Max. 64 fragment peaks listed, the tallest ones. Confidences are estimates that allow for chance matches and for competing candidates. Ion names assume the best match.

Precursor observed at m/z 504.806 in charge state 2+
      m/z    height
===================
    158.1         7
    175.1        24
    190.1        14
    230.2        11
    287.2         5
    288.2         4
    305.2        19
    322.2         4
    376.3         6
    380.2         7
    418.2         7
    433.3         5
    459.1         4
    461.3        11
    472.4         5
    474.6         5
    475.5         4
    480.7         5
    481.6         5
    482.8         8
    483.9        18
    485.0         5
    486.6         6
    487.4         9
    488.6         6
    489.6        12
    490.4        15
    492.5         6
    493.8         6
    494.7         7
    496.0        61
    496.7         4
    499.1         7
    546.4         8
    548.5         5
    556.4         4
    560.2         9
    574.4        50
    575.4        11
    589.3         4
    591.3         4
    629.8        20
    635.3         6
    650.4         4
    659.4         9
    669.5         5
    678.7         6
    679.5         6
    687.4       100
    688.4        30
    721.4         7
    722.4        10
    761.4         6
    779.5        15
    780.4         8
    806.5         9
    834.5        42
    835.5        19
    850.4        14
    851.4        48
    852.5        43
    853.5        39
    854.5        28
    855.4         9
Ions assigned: y_1 +R at 175.1, y_2 +F at 322.2, y_4 +LL at 548.5, y_5 +S at 635.3, y_6 +S at 722.4, b_1 +[TMT6plex]-G at 287.2, b_3 +SS at 461.3, b_4 +L at 574.4, b_5 +L at 687.4, b_6 +F at 834.5, y_1-NH3 at 158.1, y_2-NH3 at 305.2, y_3-NH3 at 418.2, b_4-H2O at 556.4, b_5-H2O at 669.5, a_3 at 433.3, a_4 at 546.4, a_6 at 806.5, precursor-H2O²⁺ at 496.0, b_4 13C at 575.4, b_5 13C at 688.4, b_6 13C at 835.5
Hits:
1) [TMT6plex]-GSSLLFR (prob. 95%)
Calculated monoisotopic mass: 1007.5967 Da
Matched intensity: 49%
Bonds covered: 6 of 6

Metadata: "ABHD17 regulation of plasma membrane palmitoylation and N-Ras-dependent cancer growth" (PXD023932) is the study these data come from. Organism: Homo sapiens. Recorded for this sample: strain: OCI-AML3; material: cells. The proteins had been digested by trypsin. Fragmentation used: CID. Fragment tolerance: 0.5 m/z.